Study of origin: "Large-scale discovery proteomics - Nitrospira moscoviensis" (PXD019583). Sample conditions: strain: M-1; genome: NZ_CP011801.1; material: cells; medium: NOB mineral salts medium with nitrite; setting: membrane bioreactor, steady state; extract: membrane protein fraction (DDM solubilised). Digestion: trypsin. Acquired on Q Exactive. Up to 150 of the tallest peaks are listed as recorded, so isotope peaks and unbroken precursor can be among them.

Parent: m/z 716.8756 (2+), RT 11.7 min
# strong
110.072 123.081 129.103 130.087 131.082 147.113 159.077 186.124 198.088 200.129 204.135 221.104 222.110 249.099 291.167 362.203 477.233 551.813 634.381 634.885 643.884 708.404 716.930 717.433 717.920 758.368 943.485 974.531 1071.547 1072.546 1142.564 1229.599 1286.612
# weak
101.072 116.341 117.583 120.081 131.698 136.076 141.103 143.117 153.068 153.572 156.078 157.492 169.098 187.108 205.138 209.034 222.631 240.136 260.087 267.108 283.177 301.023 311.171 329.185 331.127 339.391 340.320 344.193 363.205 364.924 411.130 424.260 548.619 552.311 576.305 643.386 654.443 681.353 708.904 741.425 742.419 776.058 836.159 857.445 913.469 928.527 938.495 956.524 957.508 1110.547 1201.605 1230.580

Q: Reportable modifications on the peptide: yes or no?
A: Yes, the peptide has deamidation on N4.

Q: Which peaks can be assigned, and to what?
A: 129.103 [y1-H2O] | 204.135 [y2] | 1071.547 [b11] | 147.113 [y1] | 362.203 [y4] | 291.167 [y3] | 130.087 [y1-NH3] | 1072.546 [b11 iso1] | 186.124 [y2-H2O] | 1286.612 [b14] | 159.077 [b2] | 198.088 [b3-H2O] | 551.813 [y11^2] | 1229.599 [b13] | 477.233 [y5] | 1142.564 [b12] | 131.082 [a2] | 758.368 [b8] | 956.524 [b10] | 187.108 [y2-NH3] | 205.138 [y2 iso1] | 681.353 [y14^2] | 344.193 [y4-H2O] | 552.311 [y11^2 iso1] | 363.205 [y4 iso1] | 857.445 [b9] | 260.087 [internal-SGN[Deamidated]] | 938.495 [b10-H2O] | 928.527 [a10] | 576.305 [y6] | 331.127 [b4] | 329.185 [y7-H2O^2]

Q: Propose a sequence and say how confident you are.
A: ASGN[Deamidated]GTIRVVDASGK, firm, 99%